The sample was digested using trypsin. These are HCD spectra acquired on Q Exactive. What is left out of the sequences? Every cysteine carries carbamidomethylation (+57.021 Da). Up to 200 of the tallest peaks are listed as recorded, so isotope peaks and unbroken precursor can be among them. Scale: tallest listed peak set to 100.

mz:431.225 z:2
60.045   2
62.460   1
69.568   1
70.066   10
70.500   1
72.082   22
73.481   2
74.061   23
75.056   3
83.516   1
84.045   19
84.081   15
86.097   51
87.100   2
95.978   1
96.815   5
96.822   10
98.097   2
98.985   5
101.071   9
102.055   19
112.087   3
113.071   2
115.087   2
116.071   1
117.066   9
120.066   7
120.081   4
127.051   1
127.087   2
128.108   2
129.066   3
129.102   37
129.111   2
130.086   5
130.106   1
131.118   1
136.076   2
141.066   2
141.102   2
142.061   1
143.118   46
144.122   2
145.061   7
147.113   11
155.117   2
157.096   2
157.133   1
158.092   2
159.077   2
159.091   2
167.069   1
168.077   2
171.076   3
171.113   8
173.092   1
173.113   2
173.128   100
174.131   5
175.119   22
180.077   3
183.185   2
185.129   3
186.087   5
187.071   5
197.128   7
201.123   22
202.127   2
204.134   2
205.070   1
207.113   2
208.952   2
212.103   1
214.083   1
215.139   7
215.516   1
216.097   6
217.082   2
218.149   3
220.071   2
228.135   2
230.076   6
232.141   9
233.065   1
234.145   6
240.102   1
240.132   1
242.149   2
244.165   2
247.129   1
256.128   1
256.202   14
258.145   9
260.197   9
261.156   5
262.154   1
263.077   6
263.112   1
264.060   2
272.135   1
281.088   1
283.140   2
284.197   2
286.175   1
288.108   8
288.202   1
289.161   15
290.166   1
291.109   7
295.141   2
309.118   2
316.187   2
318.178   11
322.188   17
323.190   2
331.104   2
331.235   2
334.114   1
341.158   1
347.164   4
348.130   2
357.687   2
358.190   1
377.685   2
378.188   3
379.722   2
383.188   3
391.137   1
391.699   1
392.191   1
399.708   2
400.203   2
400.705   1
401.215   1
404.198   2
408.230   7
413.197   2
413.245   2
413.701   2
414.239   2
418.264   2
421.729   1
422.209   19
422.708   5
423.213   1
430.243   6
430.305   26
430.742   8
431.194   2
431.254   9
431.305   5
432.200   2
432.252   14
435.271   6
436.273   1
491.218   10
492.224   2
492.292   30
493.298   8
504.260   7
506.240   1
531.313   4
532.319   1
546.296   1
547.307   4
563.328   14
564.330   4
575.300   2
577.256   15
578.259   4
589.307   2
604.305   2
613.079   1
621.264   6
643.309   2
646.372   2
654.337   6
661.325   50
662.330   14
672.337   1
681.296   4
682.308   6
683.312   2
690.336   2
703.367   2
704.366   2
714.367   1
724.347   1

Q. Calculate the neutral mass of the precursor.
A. It comes to 860.435 Da, via (m/z − 1.00728) × 2.

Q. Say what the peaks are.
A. 175.12 y1 +R, 289.16 y2 +N, 491.22 y4 +SD, 604.31 y5 +L, 661.33 y6 +G, 201.12 b2 +TV, 258.15 b3 +G, 158.09 y1-NH3, 272.14 y2-NH3, 643.31 y6-H2O, 240.13 b3-H2O, 74.06 a1, 173.13 a2, 60.05 S immonium, 72.08 V immonium, 86.10 L/I immonium, 112.09 R-NH3 immonium, 87.10 L/I immonium M+1, 174.13 a2 M+1, 202.13 b2 M+1, 290.17 y2 M+1, 492.22 y4 M+1, 662.33 y6 M+1

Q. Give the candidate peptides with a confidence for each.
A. TVGLSDNR 0.98

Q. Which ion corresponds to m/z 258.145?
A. The ion observed at m/z 258.145 is b3. It represents the first 3 residues (TVG), charge 1+.